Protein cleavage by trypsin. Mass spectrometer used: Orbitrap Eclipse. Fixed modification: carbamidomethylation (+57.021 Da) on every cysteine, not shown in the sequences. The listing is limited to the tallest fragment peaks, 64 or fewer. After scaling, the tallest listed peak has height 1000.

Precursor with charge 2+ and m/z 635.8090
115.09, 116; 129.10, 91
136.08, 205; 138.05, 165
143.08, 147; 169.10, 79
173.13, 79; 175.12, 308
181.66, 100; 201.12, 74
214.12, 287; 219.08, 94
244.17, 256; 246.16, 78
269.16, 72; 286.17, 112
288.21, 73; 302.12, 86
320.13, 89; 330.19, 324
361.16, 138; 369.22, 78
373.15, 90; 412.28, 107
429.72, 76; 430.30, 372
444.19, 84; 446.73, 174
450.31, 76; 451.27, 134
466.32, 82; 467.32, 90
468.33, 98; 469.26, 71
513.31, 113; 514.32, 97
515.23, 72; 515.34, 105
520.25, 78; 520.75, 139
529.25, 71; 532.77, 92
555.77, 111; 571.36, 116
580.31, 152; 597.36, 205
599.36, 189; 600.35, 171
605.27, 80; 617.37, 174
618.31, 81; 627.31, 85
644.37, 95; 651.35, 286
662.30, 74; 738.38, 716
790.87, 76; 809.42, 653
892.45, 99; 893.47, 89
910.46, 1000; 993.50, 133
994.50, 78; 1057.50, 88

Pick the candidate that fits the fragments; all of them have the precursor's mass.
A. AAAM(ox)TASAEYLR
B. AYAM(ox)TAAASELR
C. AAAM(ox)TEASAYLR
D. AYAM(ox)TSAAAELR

Choice A, AAAM(ox)TASAEYLR.

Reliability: 99%
Peak labels: y1 175.12 | y2 288.21 | y3 451.27 | y4 580.31 | y5 651.35 | y6 738.38 | y7 809.42 | y8 910.46 | y9 1057.50 | y9++ 529.25 | b2 143.08 | b3 214.12 | b4 361.16 | y8-H2O 892.45 | y8-H2O++ 446.73 | y9-CH4SO 993.50 | y9-H2O++ 520.25 | y10-H2O++ 555.77 | b5-H2O 444.19 | b6-H2O 515.23 | b8-CH4SO 627.31 | a2 115.09 | int AM(ox) 219.08 | int AM(ox)T-H2O 302.12 | int AM(ox)T 320.13 | imm(Y) 136.08